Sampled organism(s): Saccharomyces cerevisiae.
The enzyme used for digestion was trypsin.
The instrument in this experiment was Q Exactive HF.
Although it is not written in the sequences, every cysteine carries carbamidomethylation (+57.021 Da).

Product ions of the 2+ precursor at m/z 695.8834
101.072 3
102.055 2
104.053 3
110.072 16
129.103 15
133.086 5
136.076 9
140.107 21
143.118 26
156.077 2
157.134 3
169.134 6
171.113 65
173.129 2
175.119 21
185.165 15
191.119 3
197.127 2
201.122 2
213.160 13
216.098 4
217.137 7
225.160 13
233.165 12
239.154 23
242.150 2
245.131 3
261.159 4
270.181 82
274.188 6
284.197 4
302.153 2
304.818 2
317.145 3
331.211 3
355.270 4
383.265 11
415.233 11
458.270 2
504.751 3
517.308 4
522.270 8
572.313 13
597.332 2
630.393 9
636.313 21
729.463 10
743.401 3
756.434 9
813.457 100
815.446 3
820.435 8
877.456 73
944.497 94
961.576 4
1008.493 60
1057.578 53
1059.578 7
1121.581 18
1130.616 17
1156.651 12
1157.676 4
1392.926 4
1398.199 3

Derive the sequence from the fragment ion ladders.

Precursor neutral mass is 1389.752 Da (m/z 695.8834, charge state 2+).

y fragments, read from the C-terminus, starting with one water and one proton (19.018):
y1 175.119: +156.101 = R
y2 274.188: +99.069 = V
y4 522.270: +248.082 = a mass that would fit M(+15.99) + T
y5 636.313: +114.043 = N
y 820.435: +184.122 = a mass that would fit A + L/I
y 877.456: +57.021 = G
y 1008.493: +131.037 = M
y 1121.581: +113.088 = L/I
Step from the final y ion to the whole peptide (MH+): 269.18 = a mass that would fit L/I + R

b series (read from the N-terminus; start 1.007, a proton):
b2 171.113: +170.106 = a mass that would fit A + V, or G + L/I
b3 270.181: +99.068 = V
b4 383.265: +113.084 = L/I

What the steps support is <gap 170.106>VLMG<gap 184.122>N<gap 248.082>VR; they leave the rest open. I and L are not distinguished.

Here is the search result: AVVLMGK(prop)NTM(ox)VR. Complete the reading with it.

170.106 = AV (calculated 170.106)
184.122 = K(prop) (calculated 184.121)
248.082 = TM(ox) (calculated 248.083)
Total: 1389.747 Da calculated, 1389.752 Da from the precursor.

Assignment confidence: 90%
Explained peaks: y1 175.119; y2 274.188; y4 522.270; y5 636.313; y6 820.435; y7 877.456; y8 1008.493; y8^2+ 504.751; y9 1121.581; b2 171.113; b3 270.181; b4 383.265; y4-64 458.270; y5-64 572.313; y6-64 756.434; y7-64 813.457; y8-64 944.497; y9-64 1057.578; y10-64 1156.651; a2 143.118; a4 355.270; int(VL-28) 185.165; int(VL) 213.160; int(NT) 216.098; int(LM-28) 217.137; int(GK(prop)) 242.150; int(LM) 245.131; int(LMG) 302.153; imm. M 104.053